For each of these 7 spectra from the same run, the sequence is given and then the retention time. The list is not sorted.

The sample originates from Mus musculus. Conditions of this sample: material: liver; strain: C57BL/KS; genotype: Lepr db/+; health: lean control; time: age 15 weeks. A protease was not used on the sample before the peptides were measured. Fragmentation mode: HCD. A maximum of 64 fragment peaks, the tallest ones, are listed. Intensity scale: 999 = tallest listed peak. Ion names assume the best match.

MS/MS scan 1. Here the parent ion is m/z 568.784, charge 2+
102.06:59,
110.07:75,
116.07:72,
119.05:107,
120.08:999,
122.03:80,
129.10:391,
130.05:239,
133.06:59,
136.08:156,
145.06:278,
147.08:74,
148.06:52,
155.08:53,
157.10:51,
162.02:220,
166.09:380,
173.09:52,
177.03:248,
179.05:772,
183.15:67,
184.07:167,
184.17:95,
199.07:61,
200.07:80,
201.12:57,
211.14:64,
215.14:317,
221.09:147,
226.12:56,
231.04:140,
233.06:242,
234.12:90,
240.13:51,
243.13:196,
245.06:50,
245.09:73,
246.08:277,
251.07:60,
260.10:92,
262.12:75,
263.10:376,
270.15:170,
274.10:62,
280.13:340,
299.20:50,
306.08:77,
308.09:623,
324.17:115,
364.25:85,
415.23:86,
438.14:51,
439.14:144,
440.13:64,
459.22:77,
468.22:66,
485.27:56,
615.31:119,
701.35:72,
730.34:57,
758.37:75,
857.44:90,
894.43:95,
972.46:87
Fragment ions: 102.06 (immonium E) | 120.08 (immonium F) | 166.09 (y1) | 215.14 (a2) | 243.13 (b2) | 262.12 (y2-H2O) | 263.10 (y2-NH3) | 274.10 (internal TDG) | 280.13 (y2) | 459.22 (internal KNTD) | 485.27 (b4) | 701.35 (b6) | 758.37 (b7) | 857.44 (b8) | 894.43 (y8)
Candidate: IEKNTDGVNF
Probability: 99%
Eluted at 26.3 min

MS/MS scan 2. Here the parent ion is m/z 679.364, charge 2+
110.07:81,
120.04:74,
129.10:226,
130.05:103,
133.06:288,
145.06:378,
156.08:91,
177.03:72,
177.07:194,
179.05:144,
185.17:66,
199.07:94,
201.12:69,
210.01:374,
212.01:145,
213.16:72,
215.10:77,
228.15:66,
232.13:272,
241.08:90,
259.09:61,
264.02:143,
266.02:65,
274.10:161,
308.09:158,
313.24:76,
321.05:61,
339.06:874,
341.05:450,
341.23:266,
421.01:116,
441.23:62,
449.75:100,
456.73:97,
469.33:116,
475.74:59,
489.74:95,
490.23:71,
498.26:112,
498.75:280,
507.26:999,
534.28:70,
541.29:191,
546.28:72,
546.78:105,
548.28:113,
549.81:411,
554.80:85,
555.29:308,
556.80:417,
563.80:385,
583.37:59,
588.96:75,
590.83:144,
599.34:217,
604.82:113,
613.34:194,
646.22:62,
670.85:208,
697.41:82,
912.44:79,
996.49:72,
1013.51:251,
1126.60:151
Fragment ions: 133.06 (y1) | 185.17 (internal IV-CO) | 213.16 (internal IV) | 215.10 (y2-NH3) | 228.15 (b2) | 232.13 (y2) | 313.24 (a3) | 341.23 (b3) | 441.23 (b8-NH3 2+) | 449.75 (b8 2+) | 469.33 (b4) | 498.26 (b9-H2O 2+) | 498.75 (b9-NH3 2+) | 507.26 (b9 2+) | 554.80 (b10-H2O 2+) | 555.29 (b10-NH3 2+) | 556.80 (y10-H2O 2+) | 563.80 (b10 2+) | 583.37 (b5) | 604.82 (b11-NH3 2+) | 613.34 (b11 2+) | 670.85 (p-NH3 2+) | 697.41 (b6) | 996.49 (b9-NH3) | 1013.51 (b9) | 1126.60 (b10)
Candidate: RALKNNSNDIVN
Probability: 99%
Eluted at 11.2 min

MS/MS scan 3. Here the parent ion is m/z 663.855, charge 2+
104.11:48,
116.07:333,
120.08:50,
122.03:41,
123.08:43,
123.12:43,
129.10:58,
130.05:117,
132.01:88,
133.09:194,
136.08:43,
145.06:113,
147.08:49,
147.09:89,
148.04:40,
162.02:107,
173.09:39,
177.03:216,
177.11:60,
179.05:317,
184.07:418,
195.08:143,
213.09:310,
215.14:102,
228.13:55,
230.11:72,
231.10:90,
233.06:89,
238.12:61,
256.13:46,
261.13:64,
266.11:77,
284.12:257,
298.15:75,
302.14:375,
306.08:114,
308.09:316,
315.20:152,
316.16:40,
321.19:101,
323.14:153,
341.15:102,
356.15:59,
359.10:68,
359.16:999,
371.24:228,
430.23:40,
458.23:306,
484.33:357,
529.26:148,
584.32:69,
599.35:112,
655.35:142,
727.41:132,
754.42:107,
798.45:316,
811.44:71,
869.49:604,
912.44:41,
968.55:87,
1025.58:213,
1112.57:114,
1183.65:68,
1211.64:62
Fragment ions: 116.07 (y1) | 130.05 (b1) | 173.09 (internal TA) | 213.09 (b2-H2O) | 215.14 (y2) | 228.13 (internal AGV) | 230.11 (internal TAG) | 231.10 (b2) | 284.12 (b3-H2O) | 302.14 (b3) | 341.15 (b4-H2O) | 359.16 (b4) | 371.24 (y3) | 430.23 (a5) | 458.23 (b5) | 484.33 (y4) | 529.26 (b6) | 599.35 (y5) | 727.41 (y6) | 798.45 (y7) | 869.49 (y8) | 968.55 (y9) | 1025.58 (y10) | 1112.57 (b11) | 1183.65 (a12) | 1211.64 (b12)
Candidate: (+42.01)-STAGVAAQDIRVP
Probability: 99%
Eluted at 74.8 min

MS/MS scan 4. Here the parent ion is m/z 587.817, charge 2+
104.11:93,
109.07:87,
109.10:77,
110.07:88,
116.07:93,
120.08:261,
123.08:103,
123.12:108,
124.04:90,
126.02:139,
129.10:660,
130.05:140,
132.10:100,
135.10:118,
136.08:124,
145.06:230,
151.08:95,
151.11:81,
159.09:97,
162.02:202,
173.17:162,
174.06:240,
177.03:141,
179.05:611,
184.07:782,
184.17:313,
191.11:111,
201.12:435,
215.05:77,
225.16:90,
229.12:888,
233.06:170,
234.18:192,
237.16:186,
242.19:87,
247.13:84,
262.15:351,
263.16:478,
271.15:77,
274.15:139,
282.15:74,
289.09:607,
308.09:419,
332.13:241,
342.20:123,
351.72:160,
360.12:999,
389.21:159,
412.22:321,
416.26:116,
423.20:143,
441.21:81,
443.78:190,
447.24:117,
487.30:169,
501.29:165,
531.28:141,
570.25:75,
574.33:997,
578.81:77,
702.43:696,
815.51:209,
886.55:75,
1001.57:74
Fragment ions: 132.10 (y1) | 174.06 (b1) | 289.09 (b2) | 332.13 (a3) | 351.72 (y7 2+) | 360.12 (b3) | 416.26 (y4) | 443.78 (y9 2+) | 487.30 (y5) | 501.29 (y10 2+) | 574.33 (y6) | 578.81 (p-H2O 2+) | 702.43 (y7) | 815.51 (y8) | 886.55 (y9) | 1001.57 (y10)
Candidate: (+42.01)-MDALKSAGRAL
Probability: 99%
Eluted at 91.4 min

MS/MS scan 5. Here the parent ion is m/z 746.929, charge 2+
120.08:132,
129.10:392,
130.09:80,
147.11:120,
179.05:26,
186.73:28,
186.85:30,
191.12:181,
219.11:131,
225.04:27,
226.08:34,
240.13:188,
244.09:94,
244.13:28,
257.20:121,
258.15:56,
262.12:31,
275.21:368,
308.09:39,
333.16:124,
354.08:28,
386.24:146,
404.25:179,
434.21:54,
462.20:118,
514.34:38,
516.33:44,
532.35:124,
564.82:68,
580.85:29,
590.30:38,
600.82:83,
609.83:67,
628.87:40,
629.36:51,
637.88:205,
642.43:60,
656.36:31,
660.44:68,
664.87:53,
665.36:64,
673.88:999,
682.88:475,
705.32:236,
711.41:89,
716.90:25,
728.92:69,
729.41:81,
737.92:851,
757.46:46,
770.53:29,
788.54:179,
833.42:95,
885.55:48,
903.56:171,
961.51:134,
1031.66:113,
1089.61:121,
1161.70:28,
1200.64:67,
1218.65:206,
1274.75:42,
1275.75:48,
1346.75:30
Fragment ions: 120.08 (immonium F) | 129.10 (y1-H2O) | 130.09 (y1-NH3) | 147.11 (y1) | 191.12 (a2) | 219.11 (b2) | 226.08 (internal NE-H2O) | 240.13 (internal EK-H2O) | 244.09 (internal NE) | 244.13 (internal KD) | 257.20 (y2-H2O) | 258.15 (internal EK) | 262.12 (internal FN) | 275.21 (y2) | 333.16 (b3) | 386.24 (y3-H2O) | 404.25 (y3) | 434.21 (a4) | 462.20 (b4) | 514.34 (y4-H2O) | 516.33 (y8 2+) | 532.35 (y4) | 580.85 (y9 2+) | 590.30 (b5) | 600.82 (b10-H2O 2+) | 609.83 (b10 2+) | 628.87 (y10-H2O 2+) | 629.36 (y10-NH3 2+) | 637.88 (y10 2+) | 642.43 (y5-H2O) | 660.44 (y5) | 664.87 (b11-H2O 2+) | 665.36 (b11-NH3 2+) | 673.88 (b11 2+) | 705.32 (b6) | 711.41 (y11 2+) | 737.92 (p-H2O 2+) | 770.53 (y6-H2O) | 788.54 (y6) | 833.42 (b7) | 885.55 (y7-H2O) | 903.56 (y7) | 961.51 (b8) | 1031.66 (y8) | 1089.61 (b9) | 1200.64 (b10-H2O) | 1218.65 (b10) | 1274.75 (y10) | 1275.75 (y10 13C) | 1346.75 (b11)
Candidate: AFNEKDKKKEKK
Probability: 99%
Eluted at 1.0 min

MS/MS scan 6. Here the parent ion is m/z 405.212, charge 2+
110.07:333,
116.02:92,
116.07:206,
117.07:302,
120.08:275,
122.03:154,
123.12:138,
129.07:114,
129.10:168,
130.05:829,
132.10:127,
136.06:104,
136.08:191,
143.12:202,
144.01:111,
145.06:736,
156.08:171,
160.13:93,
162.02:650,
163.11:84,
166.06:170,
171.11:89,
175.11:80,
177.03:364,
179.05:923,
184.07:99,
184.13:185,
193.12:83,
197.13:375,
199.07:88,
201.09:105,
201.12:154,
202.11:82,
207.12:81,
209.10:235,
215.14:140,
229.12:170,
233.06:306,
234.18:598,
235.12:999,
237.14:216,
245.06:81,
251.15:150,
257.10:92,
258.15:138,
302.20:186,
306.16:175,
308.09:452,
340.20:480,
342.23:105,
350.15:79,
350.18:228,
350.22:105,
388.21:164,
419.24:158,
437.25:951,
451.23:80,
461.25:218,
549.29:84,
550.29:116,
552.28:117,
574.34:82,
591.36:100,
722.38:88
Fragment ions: 110.07 (immonium H) | 117.07 (a2) | 132.10 (y1) | 145.06 (b2) | 258.15 (b3) | 306.16 (internal PHA) | 340.20 (y3) | 350.15 (internal DPH) | 419.24 (y4-H2O) | 437.25 (y4) | 552.28 (y5) | 722.38 (y7)
Candidate: SGLDPHAL
Probability: 99%
Eluted at 28.1 min

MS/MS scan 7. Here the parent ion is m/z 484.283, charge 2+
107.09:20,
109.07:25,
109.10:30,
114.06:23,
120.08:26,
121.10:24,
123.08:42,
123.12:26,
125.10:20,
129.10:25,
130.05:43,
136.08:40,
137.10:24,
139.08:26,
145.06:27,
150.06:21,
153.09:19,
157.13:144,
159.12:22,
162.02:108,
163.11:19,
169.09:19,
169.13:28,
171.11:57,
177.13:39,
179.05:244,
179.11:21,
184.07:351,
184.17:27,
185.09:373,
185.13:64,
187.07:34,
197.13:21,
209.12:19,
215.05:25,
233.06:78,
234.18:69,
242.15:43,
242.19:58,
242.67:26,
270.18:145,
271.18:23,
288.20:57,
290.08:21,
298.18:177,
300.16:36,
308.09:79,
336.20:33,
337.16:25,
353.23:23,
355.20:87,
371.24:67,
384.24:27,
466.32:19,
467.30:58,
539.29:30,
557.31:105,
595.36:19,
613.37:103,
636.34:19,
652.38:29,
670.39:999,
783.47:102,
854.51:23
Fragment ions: 114.06 (b1) | 157.13 (internal AL-CO) | 169.13 (internal PV-CO) | 171.11 (internal LG) | 185.09 (b2) | 185.13 (internal AL) | 187.07 (internal GE) | 197.13 (internal PV) | 242.15 (internal ALG) | 242.67 (y4 2+) | 270.18 (a3) | 271.18 (y2-NH3) | 288.20 (y2) | 298.18 (b3) | 300.16 (internal LGE) | 353.23 (internal PVR) | 355.20 (b4) | 466.32 (y4-H2O) | 467.30 (y4-NH3) | 595.36 (y5-H2O) | 613.37 (y5) | 652.38 (y6-H2O) | 670.39 (y6) | 783.47 (y7) | 854.51 (y8)
Candidate: (+42.01)-AALGEPVRL
Probability: 99%
Eluted at 85.8 min